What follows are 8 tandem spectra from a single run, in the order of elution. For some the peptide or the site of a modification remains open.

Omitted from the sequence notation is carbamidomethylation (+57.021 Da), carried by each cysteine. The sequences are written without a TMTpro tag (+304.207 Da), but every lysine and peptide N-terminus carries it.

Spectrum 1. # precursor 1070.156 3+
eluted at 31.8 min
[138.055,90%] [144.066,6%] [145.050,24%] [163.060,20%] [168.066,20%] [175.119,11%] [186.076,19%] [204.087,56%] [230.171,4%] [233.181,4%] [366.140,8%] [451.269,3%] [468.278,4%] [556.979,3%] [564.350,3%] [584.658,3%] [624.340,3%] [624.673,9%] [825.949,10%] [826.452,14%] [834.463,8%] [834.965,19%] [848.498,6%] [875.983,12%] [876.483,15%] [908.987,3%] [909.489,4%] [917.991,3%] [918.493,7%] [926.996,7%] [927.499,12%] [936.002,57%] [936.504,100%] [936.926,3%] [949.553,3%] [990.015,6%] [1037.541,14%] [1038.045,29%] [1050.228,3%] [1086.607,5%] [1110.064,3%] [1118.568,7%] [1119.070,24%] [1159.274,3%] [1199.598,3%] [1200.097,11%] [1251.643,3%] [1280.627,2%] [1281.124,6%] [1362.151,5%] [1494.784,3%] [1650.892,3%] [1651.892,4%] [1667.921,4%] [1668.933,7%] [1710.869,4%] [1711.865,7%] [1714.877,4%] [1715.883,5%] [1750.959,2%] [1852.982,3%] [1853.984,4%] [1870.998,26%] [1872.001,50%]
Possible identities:
#1 YN[+1540.5285]HTGQVIIYR [90%]
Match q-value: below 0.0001 | Protein match: Integrin alpha-1 (ITGA1, P56199) | Residues whose order the peaks leave open: G5-V7, I9-Y10
Annotated peaks: [(138.06, "HexNAc fragment"), (144.07, "HexNAc fragment"), (168.07, "HexNAc-2H2O"), (175.12, "y1"), (186.08, "HexNAc-H2O"), (204.09, "HexNAc"), (366.14, "HexHexNAc"), (451.27, "y3"), (468.28, "b1"), (564.35, "y4"), (624.34, "Y1^3+"), (834.46, "Y0^2+"), (848.50, "y7"), (936.00, "Y1^2+"), (936.50, "Y1^2+ 13C"), (949.55, "y8"), (1037.54, "Y2^2+"), (1038.05, "Y2^2+ 13C"), (1086.61, "y9"), (1118.57, "Y3^2+"), (1199.60, "Y4^2+"), (1280.63, "Y5^2+"), (1281.12, "Y5^2+ 13C"), (1667.92, "Y0"), (1668.93, "Y0 13C"), (1871.00, "Y1"), (1872.00, "Y1 13C")]

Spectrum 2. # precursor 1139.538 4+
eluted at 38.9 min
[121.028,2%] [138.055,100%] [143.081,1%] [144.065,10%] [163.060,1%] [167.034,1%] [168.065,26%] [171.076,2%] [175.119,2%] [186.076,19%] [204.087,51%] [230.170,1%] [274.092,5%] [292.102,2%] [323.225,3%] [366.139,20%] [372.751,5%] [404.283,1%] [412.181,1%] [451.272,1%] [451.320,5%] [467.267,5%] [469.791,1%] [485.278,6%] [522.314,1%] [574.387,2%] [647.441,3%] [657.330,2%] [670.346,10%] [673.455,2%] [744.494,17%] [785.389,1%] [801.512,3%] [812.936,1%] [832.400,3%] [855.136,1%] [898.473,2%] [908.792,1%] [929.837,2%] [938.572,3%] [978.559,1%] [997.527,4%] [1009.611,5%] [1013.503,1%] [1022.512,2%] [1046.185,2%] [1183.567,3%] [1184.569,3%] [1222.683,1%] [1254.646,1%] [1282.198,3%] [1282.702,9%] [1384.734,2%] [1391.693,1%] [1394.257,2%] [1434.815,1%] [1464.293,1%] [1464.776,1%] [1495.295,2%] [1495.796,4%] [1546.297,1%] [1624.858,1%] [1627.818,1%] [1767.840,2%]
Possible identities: none found

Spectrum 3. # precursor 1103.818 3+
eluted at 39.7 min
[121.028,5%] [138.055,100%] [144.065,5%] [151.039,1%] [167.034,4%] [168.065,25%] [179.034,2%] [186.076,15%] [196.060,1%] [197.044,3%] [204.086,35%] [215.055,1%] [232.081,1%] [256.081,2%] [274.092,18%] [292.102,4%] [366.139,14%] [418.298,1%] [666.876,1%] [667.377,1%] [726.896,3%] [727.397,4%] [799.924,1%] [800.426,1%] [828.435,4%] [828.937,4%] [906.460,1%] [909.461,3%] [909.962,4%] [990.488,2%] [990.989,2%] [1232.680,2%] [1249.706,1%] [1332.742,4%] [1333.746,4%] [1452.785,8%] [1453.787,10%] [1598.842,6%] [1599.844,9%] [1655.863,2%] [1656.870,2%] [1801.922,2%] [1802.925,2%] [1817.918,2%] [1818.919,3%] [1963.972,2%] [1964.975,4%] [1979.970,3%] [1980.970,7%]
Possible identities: unidentified

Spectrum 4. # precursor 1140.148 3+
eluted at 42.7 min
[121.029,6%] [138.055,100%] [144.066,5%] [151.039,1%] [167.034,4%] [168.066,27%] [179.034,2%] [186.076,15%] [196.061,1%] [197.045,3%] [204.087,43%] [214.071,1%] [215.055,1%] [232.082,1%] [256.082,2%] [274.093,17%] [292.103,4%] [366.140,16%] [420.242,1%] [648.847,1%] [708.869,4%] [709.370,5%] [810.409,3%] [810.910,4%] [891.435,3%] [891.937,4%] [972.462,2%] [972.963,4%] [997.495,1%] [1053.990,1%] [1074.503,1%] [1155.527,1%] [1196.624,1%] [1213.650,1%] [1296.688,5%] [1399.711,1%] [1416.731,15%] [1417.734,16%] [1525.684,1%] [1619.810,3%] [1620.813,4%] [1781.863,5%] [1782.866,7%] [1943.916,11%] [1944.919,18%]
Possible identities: none found

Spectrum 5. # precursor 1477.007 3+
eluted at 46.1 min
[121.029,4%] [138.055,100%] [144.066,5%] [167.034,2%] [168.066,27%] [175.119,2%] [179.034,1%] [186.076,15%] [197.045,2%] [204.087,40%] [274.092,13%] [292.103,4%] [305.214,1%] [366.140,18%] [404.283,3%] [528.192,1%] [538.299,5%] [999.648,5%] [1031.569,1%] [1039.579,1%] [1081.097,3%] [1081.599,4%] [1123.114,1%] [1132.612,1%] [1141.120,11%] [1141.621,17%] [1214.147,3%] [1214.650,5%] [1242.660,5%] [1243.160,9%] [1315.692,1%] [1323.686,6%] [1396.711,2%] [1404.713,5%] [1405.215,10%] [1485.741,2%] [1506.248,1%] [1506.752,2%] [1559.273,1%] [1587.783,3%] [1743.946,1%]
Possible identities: no reliable match

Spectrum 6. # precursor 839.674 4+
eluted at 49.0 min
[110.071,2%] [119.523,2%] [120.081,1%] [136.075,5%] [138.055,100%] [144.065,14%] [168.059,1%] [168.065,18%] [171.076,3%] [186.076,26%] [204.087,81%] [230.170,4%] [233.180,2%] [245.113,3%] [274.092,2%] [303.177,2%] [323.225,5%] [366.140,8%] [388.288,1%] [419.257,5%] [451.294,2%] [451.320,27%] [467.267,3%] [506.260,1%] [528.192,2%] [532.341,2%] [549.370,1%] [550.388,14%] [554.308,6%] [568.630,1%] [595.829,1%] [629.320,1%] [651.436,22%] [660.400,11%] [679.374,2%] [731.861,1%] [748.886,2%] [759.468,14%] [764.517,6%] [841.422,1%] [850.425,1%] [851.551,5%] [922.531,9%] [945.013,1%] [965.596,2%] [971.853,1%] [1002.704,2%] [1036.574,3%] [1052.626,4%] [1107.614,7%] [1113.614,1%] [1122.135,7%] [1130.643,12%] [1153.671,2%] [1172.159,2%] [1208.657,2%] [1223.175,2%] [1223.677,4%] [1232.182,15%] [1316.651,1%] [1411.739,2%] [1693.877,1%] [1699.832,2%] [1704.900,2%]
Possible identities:
#1 NLQVYN[+1095.3966]ATSNSLTVK [90%]
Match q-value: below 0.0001 | Protein match: Collagen alpha-1(XII) chain (COL12A1, Q99715) | Residues whose order the peaks leave open: none
Annotated peaks: [(136.08, "immonium Y"), (138.06, "HexNAc fragment"), (144.07, "HexNAc fragment"), (168.07, "HexNAc-2H2O"), (186.08, "HexNAc-H2O"), (204.09, "HexNAc"), (366.14, "HexHexNAc"), (419.26, "b1"), (451.32, "y1"), (528.19, "Hex2HexNAc"), (532.34, "b2"), (550.39, "y2"), (651.44, "y3"), (660.40, "b3"), (759.47, "b4"), (764.52, "y4"), (851.55, "y5"), (922.53, "b5"), (965.60, "y6"), (1036.57, "b6"), (1052.63, "y7"), (1107.61, "b7"), (1130.64, "Y0^2+"), (1153.67, "y8"), (1208.66, "b8"), (1232.18, "Y1^2+"), (1693.88, "b13-NH3")]

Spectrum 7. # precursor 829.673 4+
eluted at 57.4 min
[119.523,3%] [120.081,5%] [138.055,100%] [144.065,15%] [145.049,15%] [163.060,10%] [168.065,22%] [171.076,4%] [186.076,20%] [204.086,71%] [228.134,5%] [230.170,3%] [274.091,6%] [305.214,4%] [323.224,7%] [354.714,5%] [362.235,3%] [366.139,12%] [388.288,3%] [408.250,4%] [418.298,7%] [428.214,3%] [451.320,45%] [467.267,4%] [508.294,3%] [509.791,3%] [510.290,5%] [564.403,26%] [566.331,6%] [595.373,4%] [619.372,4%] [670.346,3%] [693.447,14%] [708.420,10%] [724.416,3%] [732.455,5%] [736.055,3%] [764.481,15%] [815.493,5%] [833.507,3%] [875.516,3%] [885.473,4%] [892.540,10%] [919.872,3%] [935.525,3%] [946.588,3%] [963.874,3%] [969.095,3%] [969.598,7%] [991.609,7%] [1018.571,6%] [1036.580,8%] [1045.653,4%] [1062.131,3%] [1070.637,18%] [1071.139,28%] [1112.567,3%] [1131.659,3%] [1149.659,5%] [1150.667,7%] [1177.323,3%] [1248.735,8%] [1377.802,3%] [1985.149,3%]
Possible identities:
#1 ISN[+1378.4757]LTIVQAEIK [90%]
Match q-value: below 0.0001 | Protein match: Inhibitor of nuclear factor kappa-B kinase-interacting protein (IKBIP, Q70UQ0) | Residues whose order the peaks leave open: S2-N3
Annotated peaks: [(138.06, "HexNAc fragment"), (144.07, "HexNAc fragment"), (168.07, "HexNAc-2H2O"), (186.08, "HexNAc-H2O"), (204.09, "HexNAc"), (228.13, "int NL"), (305.21, "cleaved tag"), (366.14, "HexHexNAc"), (418.30, "b1"), (428.21, "int VQAE"), (451.32, "y1"), (564.40, "y2"), (619.37, "b3"), (693.45, "y3"), (708.42, "y10-NH3^2+"), (732.46, "b4"), (764.48, "y4"), (815.49, "b5-H2O"), (833.51, "b5"), (875.52, "y5-NH3"), (892.54, "y5"), (946.59, "b6"), (969.10, "Y0^2+"), (969.60, "Y0^2+ 13C"), (991.61, "y6"), (1045.65, "b7"), (1070.64, "Y1^2+"), (1071.14, "Y1^2+ 13C")]

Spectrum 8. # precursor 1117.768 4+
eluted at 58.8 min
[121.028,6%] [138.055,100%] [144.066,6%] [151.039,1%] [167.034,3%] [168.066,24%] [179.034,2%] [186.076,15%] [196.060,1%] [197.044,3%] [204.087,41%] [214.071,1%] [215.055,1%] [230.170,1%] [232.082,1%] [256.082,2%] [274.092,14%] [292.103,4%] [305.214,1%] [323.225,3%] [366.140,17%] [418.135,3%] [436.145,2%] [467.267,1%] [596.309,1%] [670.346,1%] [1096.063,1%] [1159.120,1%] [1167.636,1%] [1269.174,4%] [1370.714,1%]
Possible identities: no peptide assigned

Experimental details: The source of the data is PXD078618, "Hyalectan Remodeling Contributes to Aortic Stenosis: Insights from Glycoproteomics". The material is from Homo sapiens. Glycoproteomic profiling of human aortic valve leaflets to study extracellular matrix and proteoglycan (hyalectan) remodeling in calcific aortic valve disease. Control valves from transplant donors were compared with noncalcified and calcified regions of diseased valves, multiplexed by TMTpro labelling with a pooled reference channel. Guanidine HCl extracts of valve leaflets; reduction, alkylation, trypsin/LysC digestion, C18 cleanup, TMTpro 16plex labelling, HILIC-Z glycopeptide enrichment into 16 fractions; nanoLC C18 on Orbitrap Ascend with HCD-alt-EThcD. Sample conditions: material: aortic valve leaflet; extract: guanidine HCl extract, glycopeptide enriched (HILIC-Z); multiplexed groups: control valve, noncalcified and calcified regions of diseased valve, pooled reference. The proteins underwent trypsin digestion. Instrument: Orbitrap Ascend, HCD.